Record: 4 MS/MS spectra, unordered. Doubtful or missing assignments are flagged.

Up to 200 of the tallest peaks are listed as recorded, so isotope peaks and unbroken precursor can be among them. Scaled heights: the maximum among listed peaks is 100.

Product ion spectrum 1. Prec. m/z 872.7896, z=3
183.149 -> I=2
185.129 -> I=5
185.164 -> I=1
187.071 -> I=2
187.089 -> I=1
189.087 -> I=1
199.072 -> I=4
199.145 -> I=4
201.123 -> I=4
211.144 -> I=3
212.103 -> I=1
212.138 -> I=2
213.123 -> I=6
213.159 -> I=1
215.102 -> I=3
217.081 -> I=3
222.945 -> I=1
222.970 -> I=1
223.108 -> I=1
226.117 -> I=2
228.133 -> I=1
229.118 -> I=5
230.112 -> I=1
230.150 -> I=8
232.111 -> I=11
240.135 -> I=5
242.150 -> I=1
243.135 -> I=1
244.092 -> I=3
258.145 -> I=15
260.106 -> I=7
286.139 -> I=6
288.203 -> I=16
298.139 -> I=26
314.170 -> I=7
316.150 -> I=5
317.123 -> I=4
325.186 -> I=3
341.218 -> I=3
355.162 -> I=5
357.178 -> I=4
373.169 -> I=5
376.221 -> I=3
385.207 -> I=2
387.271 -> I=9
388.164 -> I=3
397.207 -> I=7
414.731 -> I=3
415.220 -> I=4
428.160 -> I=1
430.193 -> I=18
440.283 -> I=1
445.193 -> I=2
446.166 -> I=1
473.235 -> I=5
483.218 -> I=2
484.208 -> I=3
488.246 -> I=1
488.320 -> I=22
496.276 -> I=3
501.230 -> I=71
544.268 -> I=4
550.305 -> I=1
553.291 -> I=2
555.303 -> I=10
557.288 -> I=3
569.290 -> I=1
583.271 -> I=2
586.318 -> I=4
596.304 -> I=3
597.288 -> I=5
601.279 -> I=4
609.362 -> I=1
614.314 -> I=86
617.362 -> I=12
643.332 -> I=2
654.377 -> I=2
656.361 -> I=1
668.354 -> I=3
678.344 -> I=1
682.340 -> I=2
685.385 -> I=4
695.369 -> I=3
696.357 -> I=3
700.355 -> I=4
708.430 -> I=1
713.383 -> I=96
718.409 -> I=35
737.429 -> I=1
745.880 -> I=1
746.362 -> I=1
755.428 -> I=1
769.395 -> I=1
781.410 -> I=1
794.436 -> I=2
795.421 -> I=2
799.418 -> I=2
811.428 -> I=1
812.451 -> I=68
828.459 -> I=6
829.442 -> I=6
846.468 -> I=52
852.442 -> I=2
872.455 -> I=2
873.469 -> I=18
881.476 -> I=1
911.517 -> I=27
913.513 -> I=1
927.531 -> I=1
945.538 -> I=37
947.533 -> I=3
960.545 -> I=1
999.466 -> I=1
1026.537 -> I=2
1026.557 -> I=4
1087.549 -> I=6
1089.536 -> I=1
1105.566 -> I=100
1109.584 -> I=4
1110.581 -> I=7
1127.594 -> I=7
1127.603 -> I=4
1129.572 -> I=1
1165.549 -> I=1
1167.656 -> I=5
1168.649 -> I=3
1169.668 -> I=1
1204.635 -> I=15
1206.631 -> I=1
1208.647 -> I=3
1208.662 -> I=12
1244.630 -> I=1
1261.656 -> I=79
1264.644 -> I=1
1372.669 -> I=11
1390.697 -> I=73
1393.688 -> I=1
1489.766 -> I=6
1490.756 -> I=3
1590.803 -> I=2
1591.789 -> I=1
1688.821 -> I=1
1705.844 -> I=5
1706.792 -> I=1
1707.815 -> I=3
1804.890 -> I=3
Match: (cam)-VTDGALVVVDTVEGVC(cam)VQTETVLR (favoured)
Neutral mass: 2615.347 Da
Annotated peaks: 185.13 = int. AL | 185.16 = int. LV-CO | 187.07 = int. EG | 189.09 = int. TD-CO | 199.07 = int. TD-H2O | 199.15 = int. VV | 201.12 = int. TV | 212.10 = int. QT-H2O | 213.16 = int. LV | 215.10 = int. VD | 217.08 = int. TD | 228.13 = int. VQ | 229.12 = int. VE | 230.11 = int. QT | 230.15 = a2 | 232.11 = int. VC(cam)-CO | 240.14 = b2-H2O | 242.15 = int. GAL | 244.09 = int. DGA | 258.15 = b2 | 260.11 = int. VC(cam) | 286.14 = int. VEG | 288.20 = y2 | 298.14 = int. VDT-H2O | 314.17 = int. VVD | 316.15 = int. VDT | 341.22 = int. GALV | 355.16 = b3-H2O | 357.18 = int. DGAL | 373.17 = b3 | 385.21 = int. VEGV | 387.27 = y3 | 388.16 = int. C(cam)VQ | 414.73 = y7-H2O^2 | 415.22 = y7-NH3^2 | 430.19 = b4 | 445.19 = int. DTVE | 473.24 = a5 | 483.22 = b5-H2O | 488.32 = y4 | 501.23 = b5 | 553.29 = y9^2 | 586.32 = a6 | 596.30 = b6-H2O | 614.31 = b6 | 617.36 = y5 | 685.39 = a7 | 695.37 = b7-H2O | 713.38 = b7 | 718.41 = y6 | 794.44 = b8-H2O | 812.45 = b8 | 828.46 = y7-H2O | 829.44 = y7-NH3 | 846.47 = y7 | 911.52 = b9 | 927.53 = y8-H2O | 945.54 = y8 | 1026.54 = b10 | 1087.55 = y9-H2O | 1105.57 = y9 | 1109.58 = b11-H2O | 1127.59 = b11 | 1204.64 = y10 | 1208.65 = b12-H2O | 1244.63 = y11-NH3 | 1261.66 = y11 | 1390.70 = y12 | 1489.77 = y13 | 1590.80 = y14 | 1688.82 = y15-NH3 | 1705.84 = y15

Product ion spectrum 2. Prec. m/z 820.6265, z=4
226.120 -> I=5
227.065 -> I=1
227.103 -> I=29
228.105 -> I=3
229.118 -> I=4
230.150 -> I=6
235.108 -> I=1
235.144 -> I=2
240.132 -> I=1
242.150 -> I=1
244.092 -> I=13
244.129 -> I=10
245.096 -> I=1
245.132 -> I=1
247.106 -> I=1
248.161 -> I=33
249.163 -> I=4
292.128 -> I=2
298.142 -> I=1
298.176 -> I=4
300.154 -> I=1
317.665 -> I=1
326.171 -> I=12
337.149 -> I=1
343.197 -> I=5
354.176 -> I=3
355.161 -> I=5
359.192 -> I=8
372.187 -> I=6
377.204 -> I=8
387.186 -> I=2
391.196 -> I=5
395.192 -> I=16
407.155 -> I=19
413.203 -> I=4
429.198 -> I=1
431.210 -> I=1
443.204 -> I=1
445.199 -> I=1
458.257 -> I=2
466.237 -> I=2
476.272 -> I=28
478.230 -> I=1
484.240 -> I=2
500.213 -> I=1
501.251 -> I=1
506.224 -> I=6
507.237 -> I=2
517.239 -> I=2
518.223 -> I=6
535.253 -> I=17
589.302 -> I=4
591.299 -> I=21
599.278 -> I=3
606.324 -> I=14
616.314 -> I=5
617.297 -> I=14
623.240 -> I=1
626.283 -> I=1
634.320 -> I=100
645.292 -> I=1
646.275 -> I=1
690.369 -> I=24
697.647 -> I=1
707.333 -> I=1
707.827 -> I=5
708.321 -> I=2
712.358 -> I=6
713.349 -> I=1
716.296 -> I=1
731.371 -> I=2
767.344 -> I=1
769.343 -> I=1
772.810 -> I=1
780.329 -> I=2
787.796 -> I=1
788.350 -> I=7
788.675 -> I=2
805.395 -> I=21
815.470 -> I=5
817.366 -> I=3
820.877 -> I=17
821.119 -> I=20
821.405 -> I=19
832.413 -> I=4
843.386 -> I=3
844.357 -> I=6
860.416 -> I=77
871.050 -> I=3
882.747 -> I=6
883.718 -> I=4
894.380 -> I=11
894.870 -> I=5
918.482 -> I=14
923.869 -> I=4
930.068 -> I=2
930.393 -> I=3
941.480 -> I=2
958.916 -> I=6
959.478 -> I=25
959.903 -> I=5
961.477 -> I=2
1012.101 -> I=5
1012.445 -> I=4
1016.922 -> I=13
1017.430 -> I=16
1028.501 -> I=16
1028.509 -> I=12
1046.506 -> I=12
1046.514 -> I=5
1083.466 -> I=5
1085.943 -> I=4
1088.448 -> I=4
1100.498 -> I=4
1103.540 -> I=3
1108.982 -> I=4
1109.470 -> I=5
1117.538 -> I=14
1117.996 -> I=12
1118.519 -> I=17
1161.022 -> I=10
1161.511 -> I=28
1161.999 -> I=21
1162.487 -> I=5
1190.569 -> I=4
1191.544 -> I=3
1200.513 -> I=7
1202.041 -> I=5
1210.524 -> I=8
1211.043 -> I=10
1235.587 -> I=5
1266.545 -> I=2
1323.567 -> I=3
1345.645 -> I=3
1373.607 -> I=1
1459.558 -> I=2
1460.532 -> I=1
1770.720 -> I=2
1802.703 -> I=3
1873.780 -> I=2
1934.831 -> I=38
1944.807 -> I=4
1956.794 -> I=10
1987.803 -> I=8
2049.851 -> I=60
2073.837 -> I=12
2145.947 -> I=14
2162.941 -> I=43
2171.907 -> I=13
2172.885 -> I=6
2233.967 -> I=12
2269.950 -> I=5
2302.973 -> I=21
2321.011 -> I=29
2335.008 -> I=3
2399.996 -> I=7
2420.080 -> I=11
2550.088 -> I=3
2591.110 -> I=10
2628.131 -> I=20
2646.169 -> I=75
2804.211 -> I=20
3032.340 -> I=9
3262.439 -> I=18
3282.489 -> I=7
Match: KDQYVPEVSALDFTQNSESGQLDVDVETK, carrying a calcium ion in place of two protons (+37.947 Da) at an undetermined site (probable)
Protein's organism: Verticillium dahliae
Neutral mass: 3278.477 Da
Annotated peaks: 226.12 = b2-H2O | 227.10 = b2-NH3 | 228.11 = b2-NH3 iso1 | 229.12 = int. EV | 230.15 = y2-H2O | 242.15 = int. QL | 244.09 = int. DQ | 244.13 = b2 | 245.10 = int. DQ iso1 | 245.13 = b2 iso1 | 248.16 = y2 | 249.16 = y2 iso1 | 292.13 = int. QY | 300.15 = int. ALD | 317.67 = b5^2 | 326.17 = int. VPE | 354.18 = b3-H2O | 355.16 = b3-NH3 | 359.19 = y3-H2O | 372.19 = b3 | 377.20 = y3 | 387.19 = int. EVSA | 391.20 = int. QYV | 407.16 = int. DQY | 413.20 = int. PEVS | 429.20 = int. DVDV | 458.26 = y4-H2O | 476.27 = y4 | 484.24 = int. PEVSA | 506.22 = int. DQYV | 517.24 = b4-H2O | 518.22 = b4-NH3 | 535.25 = b4 | 591.30 = y5 | 606.32 = a5 | 616.31 = b5-H2O | 617.30 = b5-NH3 | 634.32 = b5 | 690.37 = y6 | 731.37 = b6 | 805.40 = y7 | 843.39 = b7-NH3 | 860.42 = b7 | 894.38 = y16^2 | 918.48 = y8 | 941.48 = b8-H2O | 958.92 = y17-H2O^2 | 959.48 = b8 | 1016.92 = y18-NH3^2 | 1017.43 = y18-NH3^2 iso1 | 1028.50 = b9-H2O | 1046.51 = b9 | 1108.98 = b20-NH3^2 | 1117.54 = b10 | 1161.02 = y21^2 | 1202.04 = y22-NH3^2 | 1210.52 = y22^2 | 1266.55 = y23-NH3^2 | 1345.65 = b12 | 1770.72 = y16-NH3 | 1934.83 = y17 | 2049.85 = y18 | 2145.95 = y19-NH3 | 2162.94 = y19 | 2233.97 = b20 | 2302.97 = y21-H2O | 2321.01 = y21 | 2420.08 = y22 | 2628.13 = y24-H2O | 2646.17 = y24 | 2804.21 = b25 | 3032.34 = b27

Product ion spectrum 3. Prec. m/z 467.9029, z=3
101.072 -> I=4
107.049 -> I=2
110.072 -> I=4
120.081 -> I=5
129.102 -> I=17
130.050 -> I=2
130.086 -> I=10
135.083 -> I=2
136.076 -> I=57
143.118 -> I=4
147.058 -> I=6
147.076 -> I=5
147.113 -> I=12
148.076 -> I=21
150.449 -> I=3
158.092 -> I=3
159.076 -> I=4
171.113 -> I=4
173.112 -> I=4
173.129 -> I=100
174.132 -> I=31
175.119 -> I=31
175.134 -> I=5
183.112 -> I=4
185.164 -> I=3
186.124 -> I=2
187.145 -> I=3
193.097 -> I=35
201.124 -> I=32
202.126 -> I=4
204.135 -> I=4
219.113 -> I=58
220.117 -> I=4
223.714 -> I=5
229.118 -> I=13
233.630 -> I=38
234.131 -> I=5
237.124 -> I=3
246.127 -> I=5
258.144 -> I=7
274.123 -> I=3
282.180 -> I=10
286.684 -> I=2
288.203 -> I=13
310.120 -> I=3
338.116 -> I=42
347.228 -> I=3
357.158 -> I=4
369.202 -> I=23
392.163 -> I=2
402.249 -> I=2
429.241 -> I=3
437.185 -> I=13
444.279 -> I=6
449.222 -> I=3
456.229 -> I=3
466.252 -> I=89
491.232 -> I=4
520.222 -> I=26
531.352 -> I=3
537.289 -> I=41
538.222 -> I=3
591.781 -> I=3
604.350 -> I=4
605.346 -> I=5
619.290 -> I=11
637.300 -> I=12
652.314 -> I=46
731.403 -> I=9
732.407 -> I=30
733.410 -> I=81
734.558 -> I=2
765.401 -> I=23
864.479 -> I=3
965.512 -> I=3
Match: (carb)-YMVTVIDAPGHR (probable)
Neutral mass: 1400.687 Da
Residues whose order the peaks leave open: Y1-M2, T4-V5, G10-H11
Annotated peaks: 110.07 = Imm-H | 136.08 = Imm-Y | 158.09 = y1-NH3 | 173.13 = int. VT-CO | 174.13 = int. VT-CO iso1 | 175.12 = y1 | 175.13 = int. VT-CO iso2 | 183.11 = int. VT-H2O | 201.12 = int. VT | 202.13 = int. VT iso1 | 229.12 = int. ID | 233.63 = y4^2 | 234.13 = y4^2 iso1 | 310.12 = a2 | 338.12 = b2 | 369.20 = y3 | 437.19 = b3 | 449.22 = y4-NH3 | 466.25 = y4 | 520.22 = b4-H2O | 537.29 = y5 | 619.29 = b5-H2O | 637.30 = b5 | 652.31 = y6 | 765.40 = y7 | 965.51 = y9

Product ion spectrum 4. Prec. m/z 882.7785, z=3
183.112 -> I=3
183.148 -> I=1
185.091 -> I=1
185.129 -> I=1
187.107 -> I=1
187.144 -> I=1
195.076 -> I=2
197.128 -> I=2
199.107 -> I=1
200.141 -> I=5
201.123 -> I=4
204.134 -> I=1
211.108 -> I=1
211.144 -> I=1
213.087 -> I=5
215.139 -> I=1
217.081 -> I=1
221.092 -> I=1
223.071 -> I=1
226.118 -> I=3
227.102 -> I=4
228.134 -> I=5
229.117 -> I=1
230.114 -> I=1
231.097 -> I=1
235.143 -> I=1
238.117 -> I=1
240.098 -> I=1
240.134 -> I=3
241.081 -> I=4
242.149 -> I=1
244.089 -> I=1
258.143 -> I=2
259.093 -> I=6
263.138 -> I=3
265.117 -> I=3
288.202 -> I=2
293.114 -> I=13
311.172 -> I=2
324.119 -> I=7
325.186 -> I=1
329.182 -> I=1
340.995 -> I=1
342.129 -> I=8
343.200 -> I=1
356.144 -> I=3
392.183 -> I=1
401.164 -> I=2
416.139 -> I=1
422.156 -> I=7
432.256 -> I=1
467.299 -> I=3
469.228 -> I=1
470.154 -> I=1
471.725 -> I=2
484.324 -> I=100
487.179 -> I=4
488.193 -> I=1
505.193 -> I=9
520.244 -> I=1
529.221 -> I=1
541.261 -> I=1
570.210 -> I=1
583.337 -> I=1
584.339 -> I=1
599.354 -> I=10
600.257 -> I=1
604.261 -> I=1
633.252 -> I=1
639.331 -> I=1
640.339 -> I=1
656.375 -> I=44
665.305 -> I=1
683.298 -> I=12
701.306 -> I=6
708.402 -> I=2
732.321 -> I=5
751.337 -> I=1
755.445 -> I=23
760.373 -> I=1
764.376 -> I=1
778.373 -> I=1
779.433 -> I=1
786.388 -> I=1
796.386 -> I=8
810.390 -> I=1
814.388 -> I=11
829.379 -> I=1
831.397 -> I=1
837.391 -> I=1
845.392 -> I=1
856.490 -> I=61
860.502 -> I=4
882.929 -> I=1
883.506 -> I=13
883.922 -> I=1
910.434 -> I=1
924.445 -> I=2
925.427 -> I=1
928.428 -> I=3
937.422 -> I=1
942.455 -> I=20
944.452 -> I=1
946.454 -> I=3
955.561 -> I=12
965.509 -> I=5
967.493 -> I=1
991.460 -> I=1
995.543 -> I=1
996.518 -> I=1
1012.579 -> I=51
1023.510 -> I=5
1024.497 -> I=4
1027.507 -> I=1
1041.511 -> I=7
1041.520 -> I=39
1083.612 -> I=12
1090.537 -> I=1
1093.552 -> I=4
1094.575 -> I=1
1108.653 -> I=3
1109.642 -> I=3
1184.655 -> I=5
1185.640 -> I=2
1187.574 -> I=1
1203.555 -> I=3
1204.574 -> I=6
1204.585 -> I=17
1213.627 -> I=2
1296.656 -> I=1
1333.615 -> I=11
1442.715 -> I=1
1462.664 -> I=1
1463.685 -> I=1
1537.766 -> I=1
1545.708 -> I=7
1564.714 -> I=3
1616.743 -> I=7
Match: IN(deam)GDQATIQVYEETAGVTVGDPVLR (probable)
Neutral mass: 2645.314 Da
Residues whose order the peaks leave open: I1-N2, G3-D4, P22-V23, L24-R25
Annotated peaks: 185.09 = int. DP-CO | 187.14 = int. TI-CO | 197.13 = int. PV | 200.14 = int. QV-CO | 201.12 = a2 | 211.11 = b2-H2O | 213.09 = int. DP | 215.14 = int. TI | 228.13 = int. QV | 229.12 = b2 | 230.11 = int. TAG | 231.10 = int. ET | 235.14 = int. VY-CO | 241.08 = int. EE-H2O | 242.15 = int. IQ | 258.14 = a3 | 259.09 = int. EE | 263.14 = int. VY | 265.12 = int. YE-CO | 288.20 = y2 | 293.11 = int. YE | 329.18 = int. TAGV | 392.18 = int. VYE | 401.16 = b4 | 416.14 = int. N(deam)GDQ | 422.16 = int. YEE | 467.30 = y4-NH3 | 484.32 = y4 | 529.22 = b5 | 599.35 = y5 | 600.26 = b6 | 656.38 = y6 | 683.30 = b7-H2O | 701.31 = b7 | 755.45 = y7 | 796.39 = b8-H2O | 814.39 = b8 | 856.49 = y8 | 924.45 = b9-H2O | 925.43 = b9-NH3 | 942.46 = b9 | 955.56 = y9 | 995.54 = y10-NH3 | 1012.58 = y10 | 1023.51 = b10-H2O | 1024.50 = b10-NH3 | 1041.52 = b10 | 1083.61 = y11 | 1184.66 = y12 | 1187.57 = b11-NH3 | 1204.59 = b11 | 1296.66 = y13-NH3 | 1333.62 = b12 | 1442.72 = y14 | 1462.66 = b13 | 1545.71 = b14-H2O | 1616.74 = b15-H2O

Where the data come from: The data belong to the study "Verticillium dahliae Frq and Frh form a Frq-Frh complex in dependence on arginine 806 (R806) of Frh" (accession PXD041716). Sample source (organism): Verticillium dahliae JR2. Peptides were generated by digestion with trypsin. Instrument: Q Exactive HF. Fragments with a clear isotope pattern were recalculated as singly charged ions.